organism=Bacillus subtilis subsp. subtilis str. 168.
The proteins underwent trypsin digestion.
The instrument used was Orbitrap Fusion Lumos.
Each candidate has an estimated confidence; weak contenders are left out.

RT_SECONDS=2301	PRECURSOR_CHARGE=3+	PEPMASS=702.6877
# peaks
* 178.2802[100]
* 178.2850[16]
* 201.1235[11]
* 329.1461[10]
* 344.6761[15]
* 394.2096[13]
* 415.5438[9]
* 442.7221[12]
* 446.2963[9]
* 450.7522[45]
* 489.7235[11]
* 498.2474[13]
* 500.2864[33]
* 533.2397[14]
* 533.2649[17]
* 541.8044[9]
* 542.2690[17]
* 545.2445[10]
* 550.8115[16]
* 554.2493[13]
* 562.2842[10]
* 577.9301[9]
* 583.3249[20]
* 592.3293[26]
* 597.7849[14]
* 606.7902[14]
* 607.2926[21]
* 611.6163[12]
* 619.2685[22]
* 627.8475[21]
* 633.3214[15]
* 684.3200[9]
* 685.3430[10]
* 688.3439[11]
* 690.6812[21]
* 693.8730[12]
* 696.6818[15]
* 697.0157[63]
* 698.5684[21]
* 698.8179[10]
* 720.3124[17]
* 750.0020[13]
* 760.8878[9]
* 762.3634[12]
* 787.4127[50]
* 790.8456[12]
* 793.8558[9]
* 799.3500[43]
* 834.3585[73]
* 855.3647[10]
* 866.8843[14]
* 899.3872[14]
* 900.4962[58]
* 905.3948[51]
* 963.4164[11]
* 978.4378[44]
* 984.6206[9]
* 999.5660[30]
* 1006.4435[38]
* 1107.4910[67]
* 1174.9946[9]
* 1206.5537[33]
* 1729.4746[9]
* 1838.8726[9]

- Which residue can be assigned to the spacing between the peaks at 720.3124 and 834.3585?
  Peak-to-peak difference 114.0461; matches asparagine (N), residue mass 114.0429.

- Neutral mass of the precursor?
  2105.041 Da, obtained as 3 × (m/z − 1.00728).

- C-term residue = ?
  Residue: arginine (R).

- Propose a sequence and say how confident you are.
  VRGM[Oxidation]DIVIVTTANTDEEAR
Est. probability: 0.99

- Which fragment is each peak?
  y5	619.2685
y6	720.3124
y7	834.3585
y8	905.3948
y9	1006.4435
y10	1107.4910
y10 2+	554.2493
y11	1206.5537
b6	688.3439
b6 2+	344.6761
b7	787.4127
b7 2+	394.2096
b8	900.4962
b8 2+	450.7522
b9	999.5660
b9 2+	500.2864
b10 2+	550.8115
b13 2+	693.8730
y10-H2O 2+	545.2445
b10-H2O 2+	541.8044
b11-H2O 2+	592.3293
b12-H2O 2+	627.8475
precursor-H2O 3+	696.6818
precursor-NH3 3+	697.0157
int. VT	201.1235

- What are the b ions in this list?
  b6, b7, b8, b9, b10 and b13.

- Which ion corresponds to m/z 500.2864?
  It is b9 2+ at m/z 500.2864: the first 9 residues (VRGMDIVIV), charge 2+.

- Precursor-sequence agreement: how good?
  -0.5 ppm, based on a calculated m/z of 702.6880.

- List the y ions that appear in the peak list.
  y5, y6, y7, y8, y9, y10 and y11.